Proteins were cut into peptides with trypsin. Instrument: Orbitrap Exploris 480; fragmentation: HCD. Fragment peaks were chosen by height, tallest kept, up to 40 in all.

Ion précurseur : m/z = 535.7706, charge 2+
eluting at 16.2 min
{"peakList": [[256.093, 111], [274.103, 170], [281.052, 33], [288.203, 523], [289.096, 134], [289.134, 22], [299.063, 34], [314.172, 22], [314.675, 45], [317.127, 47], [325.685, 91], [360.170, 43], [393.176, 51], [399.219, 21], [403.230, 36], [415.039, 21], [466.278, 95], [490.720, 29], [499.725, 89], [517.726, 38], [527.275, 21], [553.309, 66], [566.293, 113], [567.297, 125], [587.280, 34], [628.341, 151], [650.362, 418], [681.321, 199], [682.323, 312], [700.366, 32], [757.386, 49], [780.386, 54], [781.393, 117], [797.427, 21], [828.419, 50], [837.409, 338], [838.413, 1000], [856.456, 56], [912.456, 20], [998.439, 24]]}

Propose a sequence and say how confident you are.
ASDFPSPPPR (confidence 90%)

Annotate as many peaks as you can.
[(256.093, "b3-H2O"), (274.103, "b3"), (325.685, "y6²⁺"), (399.219, "y7²⁺"), (466.278, "y4"), (553.309, "y5"), (650.362, "y6"), (797.427, "y7"), (912.456, "y8")]
Further peaks fit a co-eluting peptide: AC(+57.02)GVDYDIR [z=2] - y2 288.203, b3 289.096, y3 403.230, y4 566.293, y5 681.321, y6 780.386, y7 837.409